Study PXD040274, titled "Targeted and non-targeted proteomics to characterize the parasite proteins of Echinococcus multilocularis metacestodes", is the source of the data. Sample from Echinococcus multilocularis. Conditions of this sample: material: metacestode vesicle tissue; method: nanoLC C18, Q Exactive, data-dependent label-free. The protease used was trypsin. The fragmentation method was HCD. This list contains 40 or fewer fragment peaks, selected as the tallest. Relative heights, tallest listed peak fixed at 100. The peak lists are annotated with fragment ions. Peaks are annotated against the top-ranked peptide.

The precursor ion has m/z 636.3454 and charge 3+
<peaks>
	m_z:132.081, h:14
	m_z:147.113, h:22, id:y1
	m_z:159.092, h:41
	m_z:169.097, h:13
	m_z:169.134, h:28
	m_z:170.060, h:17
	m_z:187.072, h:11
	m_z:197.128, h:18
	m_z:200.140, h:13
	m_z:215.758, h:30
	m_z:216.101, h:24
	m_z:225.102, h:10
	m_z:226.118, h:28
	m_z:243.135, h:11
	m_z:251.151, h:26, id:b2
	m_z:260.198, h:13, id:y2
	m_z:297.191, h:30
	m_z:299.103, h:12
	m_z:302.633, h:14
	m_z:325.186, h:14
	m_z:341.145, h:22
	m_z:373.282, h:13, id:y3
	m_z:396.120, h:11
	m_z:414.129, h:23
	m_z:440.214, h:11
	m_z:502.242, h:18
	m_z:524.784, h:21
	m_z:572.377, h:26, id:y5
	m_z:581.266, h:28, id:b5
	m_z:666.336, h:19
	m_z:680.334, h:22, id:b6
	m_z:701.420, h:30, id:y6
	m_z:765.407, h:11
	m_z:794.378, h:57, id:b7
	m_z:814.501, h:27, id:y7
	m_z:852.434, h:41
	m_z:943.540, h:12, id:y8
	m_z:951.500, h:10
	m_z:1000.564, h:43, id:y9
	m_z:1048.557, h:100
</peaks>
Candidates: {"LHSQDVNIGELEAQLLK": "near certain"}
Calculated mass: 1906.0160 Da
Error: -0.8 ppm
Explained intensity: 34%
Backbone bonds with an ion: 12 of 16
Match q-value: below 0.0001
Protein match: Myosin heavy chain non muscle (EmuJ_000479300, A0A068Y5H6)
Location: 218-234
Protein's organism: Echinococcus multilocularis
Observed mass: 1906.014 Da
Residues the ladder does not order: L1-H2, S3-D5, A13-Q14